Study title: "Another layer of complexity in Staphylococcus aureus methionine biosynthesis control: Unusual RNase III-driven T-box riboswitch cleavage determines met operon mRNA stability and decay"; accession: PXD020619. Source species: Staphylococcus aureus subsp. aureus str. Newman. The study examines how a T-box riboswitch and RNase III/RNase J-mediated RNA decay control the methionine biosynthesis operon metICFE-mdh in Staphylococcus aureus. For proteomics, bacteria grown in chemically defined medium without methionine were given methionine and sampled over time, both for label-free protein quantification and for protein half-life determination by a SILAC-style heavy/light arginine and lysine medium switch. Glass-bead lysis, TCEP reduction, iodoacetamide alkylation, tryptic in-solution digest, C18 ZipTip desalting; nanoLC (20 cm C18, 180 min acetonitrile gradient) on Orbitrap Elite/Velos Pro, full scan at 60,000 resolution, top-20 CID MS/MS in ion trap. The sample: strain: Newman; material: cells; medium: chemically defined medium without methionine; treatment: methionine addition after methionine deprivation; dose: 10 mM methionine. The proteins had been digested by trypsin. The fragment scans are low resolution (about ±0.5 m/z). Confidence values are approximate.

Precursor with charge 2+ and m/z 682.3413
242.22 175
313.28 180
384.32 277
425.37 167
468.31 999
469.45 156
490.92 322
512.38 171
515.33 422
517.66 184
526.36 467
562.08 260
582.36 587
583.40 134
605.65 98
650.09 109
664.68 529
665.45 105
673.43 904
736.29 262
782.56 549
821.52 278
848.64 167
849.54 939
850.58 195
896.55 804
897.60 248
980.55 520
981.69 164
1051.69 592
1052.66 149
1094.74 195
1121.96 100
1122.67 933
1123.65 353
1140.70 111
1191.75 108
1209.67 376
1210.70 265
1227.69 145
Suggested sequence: GR[Label:13C(6)15N(4)]EDNPGIMAASK[Label:13C(6)15N(2)] - 99%
Molecular formula: C42[13C]12H92N12[15N]6O20S; Calculated mass: 1362.6681 Da; Explained intensity: 87%; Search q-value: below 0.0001; From protein: Probable malate:quinone oxidoreductase 2 (mqo2, P65424); Residues: 163-175; Protein's organism: Staphylococcus aureus; Order not fixed by the main ion series: G1-R2, E3-D4, P6-G7
Peak assignments: [(468.31, "b4"), (849.54, "b8"), (1122.67, "b11"), (673.43, "prec-H2O 2+"), (896.55, "y9"), (1051.69, "b10"), (582.36, "b5"), (782.56, "y8"), (980.55, "b9"), (526.36, "b10 2+"), (515.33, "y5"), (1209.67, "b12"), (1123.65, "b11 iso1"), (490.92, "b9 2+"), (821.52, "a8"), (384.32, "y4"), (1210.70, "b12 iso1"), (736.29, "b7"), (562.08, "b11 2+ or y11-H2O 2+"), (897.60, "y9 iso1"), (850.58, "b8 iso1"), (313.28, "y3"), (242.22, "y2"), (425.37, "b8 2+"), (981.69, "b9 iso1"), (469.45, "b4 iso1"), (1052.66, "b10 iso1"), (583.40, "b5 iso1"), (1140.70, "y11"), (605.65, "b12 2+")]